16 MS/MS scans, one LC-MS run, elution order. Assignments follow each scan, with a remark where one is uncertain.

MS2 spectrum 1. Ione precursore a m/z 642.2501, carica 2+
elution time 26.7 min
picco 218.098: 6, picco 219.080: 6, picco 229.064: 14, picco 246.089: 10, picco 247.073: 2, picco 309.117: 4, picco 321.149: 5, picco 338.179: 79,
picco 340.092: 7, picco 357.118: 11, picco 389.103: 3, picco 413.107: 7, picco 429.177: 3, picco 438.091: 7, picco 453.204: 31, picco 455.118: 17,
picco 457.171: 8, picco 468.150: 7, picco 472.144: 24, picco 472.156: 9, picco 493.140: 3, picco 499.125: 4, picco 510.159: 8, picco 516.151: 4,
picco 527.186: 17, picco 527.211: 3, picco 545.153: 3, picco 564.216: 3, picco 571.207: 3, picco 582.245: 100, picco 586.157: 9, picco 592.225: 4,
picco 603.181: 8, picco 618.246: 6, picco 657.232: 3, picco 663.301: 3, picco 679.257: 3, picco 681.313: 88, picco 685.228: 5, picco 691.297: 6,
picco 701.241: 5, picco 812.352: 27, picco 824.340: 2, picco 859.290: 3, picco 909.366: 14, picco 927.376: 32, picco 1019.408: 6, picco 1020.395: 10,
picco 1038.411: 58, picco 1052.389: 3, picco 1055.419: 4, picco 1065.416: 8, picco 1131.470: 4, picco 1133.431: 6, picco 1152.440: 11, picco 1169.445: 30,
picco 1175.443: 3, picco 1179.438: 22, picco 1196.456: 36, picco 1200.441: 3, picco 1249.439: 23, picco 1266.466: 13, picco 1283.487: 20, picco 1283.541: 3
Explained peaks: {"y2 +YR": 338.179, "y3 +D": 453.204, "y4 +E": 582.245, "y5 +V": 681.313, "y6 +M": 812.352, "y7 +D": 927.376, "y8 +Q[-17.0265]": 1038.411, "y9 +M": 1169.445, "b2 +NM": 246.089, "b3 +Q[-17.0265]": 357.118, "b4 +D": 472.144, "b5 +M": 603.181, "y2-NH3": 321.149, "y5-H2O": 663.301, "y7-H2O": 909.366, "y8-H2O": 1020.395, "b2-NH3": 229.064, "b3-NH3": 340.092, "b4-NH3": 455.118, "b5-NH3": 586.157, "b6-NH3": 685.228, "precursor": 1283.487, "internal DM": 247.073, "internal Q[-17.0265]DMV": 457.171}
First choice: NMQ[-17.0265]DMVEDYR [fair, 75%] / something unlisted [speculative, 25%]

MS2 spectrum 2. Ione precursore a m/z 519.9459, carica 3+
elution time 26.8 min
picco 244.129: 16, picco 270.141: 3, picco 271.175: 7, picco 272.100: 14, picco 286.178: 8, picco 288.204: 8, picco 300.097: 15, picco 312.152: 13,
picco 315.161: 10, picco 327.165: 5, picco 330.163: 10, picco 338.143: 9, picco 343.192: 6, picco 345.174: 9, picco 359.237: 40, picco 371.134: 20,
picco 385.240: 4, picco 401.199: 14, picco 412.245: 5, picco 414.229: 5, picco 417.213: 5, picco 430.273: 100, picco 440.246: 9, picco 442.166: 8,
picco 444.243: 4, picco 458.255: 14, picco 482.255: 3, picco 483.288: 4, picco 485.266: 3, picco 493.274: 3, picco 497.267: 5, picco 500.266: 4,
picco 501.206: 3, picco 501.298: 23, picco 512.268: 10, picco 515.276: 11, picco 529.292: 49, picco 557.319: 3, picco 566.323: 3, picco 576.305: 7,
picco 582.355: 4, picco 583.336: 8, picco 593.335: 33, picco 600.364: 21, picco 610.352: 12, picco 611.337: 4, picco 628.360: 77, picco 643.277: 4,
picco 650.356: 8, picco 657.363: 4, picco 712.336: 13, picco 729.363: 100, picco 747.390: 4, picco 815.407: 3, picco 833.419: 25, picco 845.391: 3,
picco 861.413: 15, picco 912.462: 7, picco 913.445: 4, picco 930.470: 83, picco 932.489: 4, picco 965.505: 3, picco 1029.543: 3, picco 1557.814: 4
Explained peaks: {"y2 +IR": 288.204, "y3 +A": 359.237, "y4 +A": 430.273, "y5 +Y": 593.335, "y6 +G": 650.356, "y8 +S[-18.0106]N": 833.419, "y8²⁺": 417.213, "y9 +P": 930.470, "y10 +V": 1029.543, "y10²⁺": 515.276, "b2 +KD": 244.129, "b3 +T": 345.174, "b4 +I": 458.255, "b5 +A": 529.292, "b6 +V": 628.360, "b10": 965.505, "y2-NH3": 271.175, "y5-NH3": 576.305, "y8-H2O": 815.407, "y9-H2O": 912.462, "y9-NH3": 913.445, "b3-H2O": 327.165, "b4-H2O": 440.246, "b5-NH3": 512.268, "b6-H2O": 610.352, "b6-NH3": 611.337, "a5": 501.298, "a6": 600.364, "precursor": 1557.814, "internal DTI-H2O": 312.152, "internal DTI": 330.163, "internal PS[-18.0106]NG": 338.143, "internal TIAV": 385.240, "internal DTIA": 401.199, "internal PS[-18.0106]NGY": 501.206}
First choice: KDTIAVPS[-18.0106]NGYAAIR [fair, 75%] / something unlisted [speculative, 25%]

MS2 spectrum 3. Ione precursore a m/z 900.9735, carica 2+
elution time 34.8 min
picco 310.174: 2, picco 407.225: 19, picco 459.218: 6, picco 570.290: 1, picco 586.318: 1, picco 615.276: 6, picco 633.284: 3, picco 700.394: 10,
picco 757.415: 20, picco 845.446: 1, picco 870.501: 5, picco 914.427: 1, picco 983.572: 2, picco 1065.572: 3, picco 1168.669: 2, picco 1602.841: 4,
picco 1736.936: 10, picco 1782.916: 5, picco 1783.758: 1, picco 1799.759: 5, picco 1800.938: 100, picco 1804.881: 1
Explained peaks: {"y2 +YK": 310.174, "y3 +P": 407.225, "y6 +PPV": 700.394, "y7 +G": 757.415, "y8 +I": 870.501, "y9 +L": 983.572, "y11 +GQ": 1168.669, "y15": 1602.841, "b4": 459.218, "b6 +SS": 633.284, "y5-NH3": 586.318, "b6-H2O": 615.276, "b9-NH3": 914.427, "precursor": 1800.938}
First choice: PTM[+15.9949]LSSGQLIGPPVPYK [good, 90%]

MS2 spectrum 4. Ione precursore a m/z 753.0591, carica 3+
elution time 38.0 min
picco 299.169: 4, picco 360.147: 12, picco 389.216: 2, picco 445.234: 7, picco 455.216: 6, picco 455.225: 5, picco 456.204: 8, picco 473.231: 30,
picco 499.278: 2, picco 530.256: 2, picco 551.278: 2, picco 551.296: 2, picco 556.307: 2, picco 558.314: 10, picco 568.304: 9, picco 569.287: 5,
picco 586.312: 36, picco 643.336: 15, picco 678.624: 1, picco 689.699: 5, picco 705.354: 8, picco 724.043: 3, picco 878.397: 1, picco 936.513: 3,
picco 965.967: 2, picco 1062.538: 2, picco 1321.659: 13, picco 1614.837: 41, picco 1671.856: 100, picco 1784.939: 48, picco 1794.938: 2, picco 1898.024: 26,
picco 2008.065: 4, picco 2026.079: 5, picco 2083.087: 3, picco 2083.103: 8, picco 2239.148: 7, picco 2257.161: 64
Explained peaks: {"y6": 705.354, "y11": 1321.659, "y14 +PPV": 1614.837, "y15 +G": 1671.856, "y16 +I": 1784.939, "y17 +L": 1898.024, "y18 +Q": 2026.079, "y19 +G": 2083.103, "b4": 360.147, "b5 +L": 473.231, "b6 +I": 586.312, "b7 +G": 643.336, "b10 +PPV": 936.513, "y18-H2O": 2008.065, "b5-H2O": 455.225, "b5-NH3": 456.204, "b6-H2O": 568.304, "b6-NH3": 569.287, "a5": 445.234, "precursor": 2257.161, "internal GQL": 299.169, "internal PYK": 389.216}
First choice: SSGQLIGPPVPYKEVWVESGK [good, 90%]

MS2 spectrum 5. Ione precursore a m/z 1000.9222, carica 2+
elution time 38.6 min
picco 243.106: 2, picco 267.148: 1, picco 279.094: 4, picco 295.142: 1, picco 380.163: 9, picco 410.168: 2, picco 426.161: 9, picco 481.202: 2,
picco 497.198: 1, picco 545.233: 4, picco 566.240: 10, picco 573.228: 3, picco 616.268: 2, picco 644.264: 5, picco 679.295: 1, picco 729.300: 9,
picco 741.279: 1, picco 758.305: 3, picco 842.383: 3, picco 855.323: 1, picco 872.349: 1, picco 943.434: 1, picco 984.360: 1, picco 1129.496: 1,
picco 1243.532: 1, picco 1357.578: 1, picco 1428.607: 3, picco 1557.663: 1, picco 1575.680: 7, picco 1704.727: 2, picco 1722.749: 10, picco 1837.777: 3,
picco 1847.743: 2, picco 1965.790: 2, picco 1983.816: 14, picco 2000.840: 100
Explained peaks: {"y2 +SH": 243.106, "y3 +H": 380.163, "y4 +W": 566.240, "y5 +Y": 729.300, "y6 +L": 842.383, "y7 +T": 943.434, "y9 +EG": 1129.496, "y10 +N": 1243.532, "y11 +N": 1357.578, "y11²⁺": 679.295, "y12 +A": 1428.607, "y13 +F": 1575.680, "y14 +F": 1722.749, "y15 +D": 1837.777, "b2 +YD": 279.094, "b3 +F": 426.161, "b4 +F": 573.228, "b5 +A": 644.264, "b6 +N": 758.305, "b7 +N": 872.349, "y13-H2O": 1557.663, "y14-H2O": 1704.727, "b6-NH3": 741.279, "b7-NH3": 855.323, "b8-NH3": 984.360, "a4": 545.233, "a5": 616.268, "precursor": 2000.840, "internal FF-CO": 267.148, "internal FF": 295.142, "internal DFF": 410.168, "internal DFFA": 481.202}
First choice: YDFFANNEGTLYWHSH [firm, 99%]

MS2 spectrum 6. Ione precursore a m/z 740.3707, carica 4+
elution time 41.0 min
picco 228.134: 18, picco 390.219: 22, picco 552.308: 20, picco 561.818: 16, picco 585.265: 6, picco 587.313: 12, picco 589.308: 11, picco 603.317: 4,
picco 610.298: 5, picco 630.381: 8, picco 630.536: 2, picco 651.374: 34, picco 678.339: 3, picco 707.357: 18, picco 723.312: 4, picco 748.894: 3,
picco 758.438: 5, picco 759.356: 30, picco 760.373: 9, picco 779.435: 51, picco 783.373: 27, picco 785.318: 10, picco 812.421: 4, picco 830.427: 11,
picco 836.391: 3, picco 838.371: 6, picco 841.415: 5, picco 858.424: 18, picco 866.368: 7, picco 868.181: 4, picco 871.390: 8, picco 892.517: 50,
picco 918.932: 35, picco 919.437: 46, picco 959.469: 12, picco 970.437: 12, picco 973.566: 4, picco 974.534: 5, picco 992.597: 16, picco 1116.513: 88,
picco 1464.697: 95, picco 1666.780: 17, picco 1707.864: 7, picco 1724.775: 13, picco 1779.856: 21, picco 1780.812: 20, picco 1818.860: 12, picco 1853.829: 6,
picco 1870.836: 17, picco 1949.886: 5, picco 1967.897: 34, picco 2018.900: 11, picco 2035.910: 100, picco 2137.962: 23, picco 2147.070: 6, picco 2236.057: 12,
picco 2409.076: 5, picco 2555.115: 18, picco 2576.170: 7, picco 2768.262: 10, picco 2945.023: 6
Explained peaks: {"y5": 610.298, "y6 +P": 707.357, "y13": 1464.697, "y14²⁺ +T": 783.373, "y16 +DV": 1779.856, "y17²⁺ +G": 918.932, "y18 +M": 1967.897, "b6": 552.308, "b7 +V": 651.374, "b8 +Q": 779.435, "b9 +I": 892.517, "y17-H2O": 1818.860, "y18-H2O": 1949.886, "b10-H2O": 973.566, "y17²⁺ isotope": 919.437}
First choice: VPLGANVQIVMGDVTPASDLHHPFHLHG [good, 90%]

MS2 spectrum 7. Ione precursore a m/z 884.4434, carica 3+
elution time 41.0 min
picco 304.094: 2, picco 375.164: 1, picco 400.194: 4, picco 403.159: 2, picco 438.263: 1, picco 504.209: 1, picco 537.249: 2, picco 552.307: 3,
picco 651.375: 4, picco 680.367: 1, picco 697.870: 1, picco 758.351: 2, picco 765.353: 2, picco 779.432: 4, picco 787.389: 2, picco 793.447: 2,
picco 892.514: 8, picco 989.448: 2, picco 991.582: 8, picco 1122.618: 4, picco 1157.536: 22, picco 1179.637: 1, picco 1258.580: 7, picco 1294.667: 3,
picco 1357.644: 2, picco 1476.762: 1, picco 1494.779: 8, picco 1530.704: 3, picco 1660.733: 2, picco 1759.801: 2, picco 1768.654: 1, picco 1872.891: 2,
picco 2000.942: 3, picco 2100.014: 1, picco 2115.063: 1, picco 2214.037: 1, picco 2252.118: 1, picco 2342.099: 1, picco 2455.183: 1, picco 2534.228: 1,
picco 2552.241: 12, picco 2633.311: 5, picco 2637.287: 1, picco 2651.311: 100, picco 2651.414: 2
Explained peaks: {"y3 +PFH": 400.194, "y4 +H": 537.249, "y6 +LH": 787.389, "y8 +SD": 989.448, "y10 +PA": 1157.536, "y11 +T": 1258.580, "y12 +V": 1357.644, "y14²⁺ +GD": 765.353, "y15 +M": 1660.733, "y16 +V": 1759.801, "y17 +I": 1872.891, "y18 +Q": 2000.942, "y19 +V": 2100.014, "y20 +N": 2214.037, "y22 +GA": 2342.099, "y23 +L": 2455.183, "y24 +P": 2552.241, "b5": 438.263, "b6 +N": 552.307, "b7 +V": 651.375, "b8 +Q": 779.432, "b9 +I": 892.514, "b10 +V": 991.582, "b11 +M": 1122.618, "b12 +G": 1179.637, "b13 +D": 1294.667, "b15 +VT": 1494.779, "b21": 2115.063, "b22 +H": 2252.118, "y24-H2O": 2534.228, "b15-H2O": 1476.762, "precursor": 2651.311, "internal MGD": 304.094, "internal VMGD": 403.159}
First choice: VPLGANVQIVMGDVTPASDLHHPFH [firm, 99%]

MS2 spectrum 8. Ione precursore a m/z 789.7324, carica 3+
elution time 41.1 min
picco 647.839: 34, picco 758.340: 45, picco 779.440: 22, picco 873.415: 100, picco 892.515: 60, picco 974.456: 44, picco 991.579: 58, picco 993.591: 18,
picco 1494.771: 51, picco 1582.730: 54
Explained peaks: {"y8": 873.415, "y9 +T": 974.456, "b8": 779.440, "b9 +I": 892.515, "b10 +V": 991.579, "b15": 1494.771, "y7-H2O": 758.340}
First choice: VPLGANVQIVMGDVTPASDLHHP [tentative, 60%] / something unlisted [tentative, 40%]

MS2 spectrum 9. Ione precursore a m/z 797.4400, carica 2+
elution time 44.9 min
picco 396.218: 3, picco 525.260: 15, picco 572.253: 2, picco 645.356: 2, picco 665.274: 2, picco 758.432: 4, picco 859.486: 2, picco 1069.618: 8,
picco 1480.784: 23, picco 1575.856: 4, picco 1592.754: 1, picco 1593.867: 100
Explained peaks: {"y5": 645.356, "y6 +L": 758.432, "y7 +T": 859.486, "y9 +PI": 1069.618, "y13": 1480.784, "b4": 396.218, "b5 +E": 525.260, "precursor": 1593.867}
First choice: LPGQEPITLLLEDR [tentative, 40%] / something unlisted [tentative, 60%]

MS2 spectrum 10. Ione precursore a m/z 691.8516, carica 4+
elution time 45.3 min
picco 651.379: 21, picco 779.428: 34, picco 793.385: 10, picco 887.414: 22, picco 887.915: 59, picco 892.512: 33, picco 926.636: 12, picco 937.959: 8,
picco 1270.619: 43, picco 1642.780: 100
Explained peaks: {"y11": 1270.619, "y14²⁺ +DVT": 793.385, "y15 +G": 1642.780, "y16²⁺ +M": 887.414, "b7": 651.379, "b8 +Q": 779.428, "b9 +I": 892.512}
First choice: VPLGANVQIVMGDVTPASDLHHPFHL [good, 90%]

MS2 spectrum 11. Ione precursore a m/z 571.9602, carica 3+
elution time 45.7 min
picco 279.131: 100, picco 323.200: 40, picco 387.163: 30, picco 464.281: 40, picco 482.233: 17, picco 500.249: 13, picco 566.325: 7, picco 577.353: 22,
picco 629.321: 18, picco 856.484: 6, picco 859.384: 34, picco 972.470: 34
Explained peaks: {"y2 +PY": 279.131, "y6": 629.321, "b4": 387.163, "b5 +L": 500.249, "b9": 859.384, "b10 +L": 972.470, "b5-H2O": 482.233}
First choice: GPTMLSSGQLIGPPVPY [good, 90%]

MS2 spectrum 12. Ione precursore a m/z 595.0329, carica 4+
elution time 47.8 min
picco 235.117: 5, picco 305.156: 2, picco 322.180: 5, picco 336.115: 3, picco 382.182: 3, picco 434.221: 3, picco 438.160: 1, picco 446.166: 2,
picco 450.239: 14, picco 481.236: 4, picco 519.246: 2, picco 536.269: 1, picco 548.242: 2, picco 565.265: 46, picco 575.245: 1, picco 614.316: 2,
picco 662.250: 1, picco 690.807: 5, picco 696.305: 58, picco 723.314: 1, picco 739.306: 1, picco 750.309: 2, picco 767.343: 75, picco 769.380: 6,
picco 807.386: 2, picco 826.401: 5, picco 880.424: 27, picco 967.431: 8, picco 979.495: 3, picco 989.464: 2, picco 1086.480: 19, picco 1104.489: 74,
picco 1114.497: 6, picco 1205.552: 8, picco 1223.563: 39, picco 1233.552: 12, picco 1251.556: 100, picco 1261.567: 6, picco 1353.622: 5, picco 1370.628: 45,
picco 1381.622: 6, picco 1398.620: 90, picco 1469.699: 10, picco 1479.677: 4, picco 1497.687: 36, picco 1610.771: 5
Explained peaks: {"y2 +FR": 322.180, "y3 +Q": 450.239, "y4 +D": 565.265, "y5 +M": 696.305, "y6 +A": 767.343, "y7 +I": 880.424, "y8 +V": 979.495, "b2 +HP": 235.117, "b3 +F": 382.182, "b6 +HLH": 769.380, "b7 +G": 826.401, "b8 +Y": 989.464, "b9 +D": 1104.489, "b10 +F": 1251.556, "b11 +F": 1398.620, "b12 +V": 1497.687, "b13 +I": 1610.771, "y2-NH3": 305.156, "y4-NH3": 548.242, "y6-NH3": 750.309, "y11-H2O": 1370.628, "b5-H2O": 614.316, "b9-H2O": 1086.480, "b10-H2O": 1233.552, "b11-H2O²⁺": 690.807, "b12-H2O": 1479.677, "a10": 1223.563, "a12": 1469.699, "internal GYD": 336.115, "internal AMDQ": 446.166}
First choice: HPFHLHGYDFFVIAMDQFR [firm, 99%]

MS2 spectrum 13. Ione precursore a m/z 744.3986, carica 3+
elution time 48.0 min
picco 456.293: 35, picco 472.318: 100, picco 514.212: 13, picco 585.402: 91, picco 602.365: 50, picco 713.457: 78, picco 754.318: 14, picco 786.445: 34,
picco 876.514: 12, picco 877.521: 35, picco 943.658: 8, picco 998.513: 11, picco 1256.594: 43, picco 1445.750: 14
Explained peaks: {"y4": 472.318, "y5 +L": 585.402, "y6 +Q": 713.457, "y7 +Y": 876.514, "y12": 1445.750, "b6": 602.365, "b8 +PS": 786.445, "b10 +PD": 998.513, "b12 +EE": 1256.594}
First choice: KGLGVFPSPDEEVYQLALLR [good, 90%]

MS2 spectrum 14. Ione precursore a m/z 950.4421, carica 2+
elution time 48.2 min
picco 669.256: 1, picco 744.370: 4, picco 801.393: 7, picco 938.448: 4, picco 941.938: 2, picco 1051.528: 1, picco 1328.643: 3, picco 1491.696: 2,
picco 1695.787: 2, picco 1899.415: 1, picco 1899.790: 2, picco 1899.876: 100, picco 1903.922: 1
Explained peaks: {"y6": 744.370, "y7 +G": 801.393, "y8 +H": 938.448, "y9 +L": 1051.528, "y11 +NY": 1328.643, "y12 +Y": 1491.696, "y14 +GF": 1695.787, "b6-NH3": 669.256, "precursor-NH3²⁺": 941.938, "precursor": 1899.876}
First choice: GFGFYNYLHGPNPFNR [good, 90%]

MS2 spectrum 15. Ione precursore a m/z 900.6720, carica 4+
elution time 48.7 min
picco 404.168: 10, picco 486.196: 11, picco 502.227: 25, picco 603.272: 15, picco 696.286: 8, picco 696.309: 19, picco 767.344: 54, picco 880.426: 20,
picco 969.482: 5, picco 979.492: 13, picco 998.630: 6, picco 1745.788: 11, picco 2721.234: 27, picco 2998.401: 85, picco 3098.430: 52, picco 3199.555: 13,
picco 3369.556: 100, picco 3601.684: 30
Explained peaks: {"y5": 696.309, "y6 +A": 767.344, "y7 +I": 880.426, "y8 +V": 979.492, "y14": 1745.788, "y26": 3098.430, "y29 +GDV": 3369.556, "b5": 502.227, "b6 +T": 603.272}
First choice: VMGDVTPASDLHHPFHLHGYDFFVIAMDQFR [good, 90%]

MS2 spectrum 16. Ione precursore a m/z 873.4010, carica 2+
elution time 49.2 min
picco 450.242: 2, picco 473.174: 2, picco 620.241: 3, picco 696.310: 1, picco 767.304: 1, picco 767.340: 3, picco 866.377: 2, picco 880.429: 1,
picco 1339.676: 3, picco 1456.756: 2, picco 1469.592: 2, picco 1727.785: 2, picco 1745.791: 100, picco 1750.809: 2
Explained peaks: {"y3 +QFR": 450.242, "y5 +MD": 696.310, "y6 +A": 767.340, "y7 +I": 880.429, "b4": 473.174, "b5 +F": 620.241, "b6 +F": 767.304, "b7 +V": 866.377, "precursor": 1745.791}
First choice: HGYDFFVIAMDQFR [good, 90%]

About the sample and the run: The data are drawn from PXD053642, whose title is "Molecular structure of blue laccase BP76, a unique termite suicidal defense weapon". Material from Neocapritermes taracua was analysed. Purified BP76 reduced with TCEP, alkylated with chloroacetamide, digested with LysC then trypsin; nanoLC on C18 (5–35% ACN, 35 min) coupled to timsTOF SCP, positive-mode DDA PASEF. The sample: material: purified blue laccase BP76 protein; extract: LysC and trypsin digest. Cleavage enzyme: trypsin. The instrument used was timsTOF SCP.